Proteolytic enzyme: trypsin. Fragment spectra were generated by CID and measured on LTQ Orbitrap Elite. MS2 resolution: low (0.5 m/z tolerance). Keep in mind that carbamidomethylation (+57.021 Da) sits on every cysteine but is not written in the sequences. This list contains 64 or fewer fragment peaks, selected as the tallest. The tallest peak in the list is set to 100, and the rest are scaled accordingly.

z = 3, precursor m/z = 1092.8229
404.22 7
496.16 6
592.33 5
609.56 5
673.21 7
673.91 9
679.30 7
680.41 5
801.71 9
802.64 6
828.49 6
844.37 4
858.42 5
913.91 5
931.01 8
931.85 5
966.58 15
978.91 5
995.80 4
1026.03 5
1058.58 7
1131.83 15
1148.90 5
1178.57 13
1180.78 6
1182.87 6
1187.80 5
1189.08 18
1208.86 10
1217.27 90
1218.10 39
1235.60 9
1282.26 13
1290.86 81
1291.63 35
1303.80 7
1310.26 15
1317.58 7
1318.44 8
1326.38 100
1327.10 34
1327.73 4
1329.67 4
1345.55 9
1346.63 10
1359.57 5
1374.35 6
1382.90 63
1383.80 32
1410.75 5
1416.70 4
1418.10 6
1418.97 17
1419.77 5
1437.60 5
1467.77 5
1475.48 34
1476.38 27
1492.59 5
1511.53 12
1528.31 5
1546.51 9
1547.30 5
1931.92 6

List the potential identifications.
GQAANALAFGNSWQEETRPGCGATEPGDCPK (firm)

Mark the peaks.
404.22 -> y3 | 1345.55 -> y13 | 801.71 -> y15^2+ | 931.01 -> y17^2+ | 1131.83 -> y20^2+ | 1217.27 -> y22^2+ | 1290.86 -> y23^2+ | 1326.38 -> y24^2+ | 1382.90 -> y25^2+ | 1418.10 -> y26^2+ | 1475.48 -> y27^2+ | 1546.51 -> y29^2+ | 844.37 -> b9 | 1416.70 -> b14 | 1931.92 -> b18 | 966.58 -> b18^2+ | 1187.80 -> b23^2+ | 496.16 -> b6-NH3 | 679.30 -> b8-H2O | 1178.57 -> b23-H2O^2+

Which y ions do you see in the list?
y3, y13, y15, y17, y20, y22, y23, y24, y25, y26, y27 and y29.

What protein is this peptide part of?
IgGFc-binding protein (FCGBP, Q9Y6R7), residues 1020 to 1050.

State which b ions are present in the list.
b9, b14, b18 and b23.